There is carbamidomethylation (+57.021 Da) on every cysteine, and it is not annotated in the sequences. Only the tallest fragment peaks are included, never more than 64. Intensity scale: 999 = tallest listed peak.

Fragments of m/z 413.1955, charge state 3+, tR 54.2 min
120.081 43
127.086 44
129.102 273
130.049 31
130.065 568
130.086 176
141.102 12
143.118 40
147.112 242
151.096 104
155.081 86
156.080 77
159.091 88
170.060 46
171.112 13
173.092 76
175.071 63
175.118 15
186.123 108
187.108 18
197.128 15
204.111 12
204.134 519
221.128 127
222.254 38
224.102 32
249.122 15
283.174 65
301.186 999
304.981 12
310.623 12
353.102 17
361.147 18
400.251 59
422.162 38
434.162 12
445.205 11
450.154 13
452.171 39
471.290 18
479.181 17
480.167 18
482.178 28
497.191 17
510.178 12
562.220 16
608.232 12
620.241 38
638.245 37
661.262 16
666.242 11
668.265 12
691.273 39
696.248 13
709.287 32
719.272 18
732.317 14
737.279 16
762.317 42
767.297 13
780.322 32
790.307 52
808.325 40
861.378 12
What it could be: {"DSPSVWAAVPGK, carrying an aluminium ion in place of three protons (+23.958 Da) at an undetermined site": "probable, 90%"}
Peak identities: 147.11 y1 +K, 204.13 y2 +G, 301.19 y3 +P, 151.10 y3^2, 400.25 y4 +V, 471.29 y5 +A, 510.18 b5, 696.25 b6 +W, 767.30 b7 +A, 129.10 y1-18, 130.09 y1-17, 186.12 y2-18, 187.11 y2-17, 283.17 y3-18, 482.18 a5, 127.09 int(PG-28), 143.12 int(AV-28), 155.08 int(PG), 171.11 int(AV), 197.13 int(VP), 159.09 W immonium

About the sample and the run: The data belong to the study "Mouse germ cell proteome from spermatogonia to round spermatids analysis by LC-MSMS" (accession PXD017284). The sample under study is from Mus musculus. Recorded for this sample: material: male germ cells; fraction: fraction 2. The proteins had been digested by trypsin. Mass spectrometer: Q Exactive HF. Fragmentation method: HCD.